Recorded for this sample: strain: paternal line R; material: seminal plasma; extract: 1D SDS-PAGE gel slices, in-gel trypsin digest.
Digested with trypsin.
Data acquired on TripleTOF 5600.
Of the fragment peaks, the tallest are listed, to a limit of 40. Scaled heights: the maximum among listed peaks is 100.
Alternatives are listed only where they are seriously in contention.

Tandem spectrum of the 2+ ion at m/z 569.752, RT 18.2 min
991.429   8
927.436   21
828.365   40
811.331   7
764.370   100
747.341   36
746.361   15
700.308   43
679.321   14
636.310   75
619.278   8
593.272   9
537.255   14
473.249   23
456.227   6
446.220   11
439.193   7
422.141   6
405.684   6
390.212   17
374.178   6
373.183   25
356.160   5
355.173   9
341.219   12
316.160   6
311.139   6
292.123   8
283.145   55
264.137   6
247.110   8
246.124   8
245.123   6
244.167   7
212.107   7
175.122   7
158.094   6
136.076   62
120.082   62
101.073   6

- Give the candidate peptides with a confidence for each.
  FYQYM[Oxidation]QSR [0.99]

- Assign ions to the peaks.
  120.082 is imm F, 136.076 is imm Y, 158.094 is y1-NH3, 175.122 is y1, 245.123 is y2-NH3, 283.145 is a2, 311.139 is b2, 373.183 is y3-NH3, 390.212 is y3, 405.684 is y6-H2O++, 439.193 is b3, 473.249 is y4-CH4SO, 537.255 is y4, 636.310 is y5-CH4SO, 700.308 is y5, 764.370 is y6-CH4SO, 811.331 is y6-NH3, 828.365 is y6, 927.436 is y7-CH4SO, 991.429 is y7

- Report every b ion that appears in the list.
  b2 and b3.

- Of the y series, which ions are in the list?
  y1, y3, y4, y5, y6 and y7.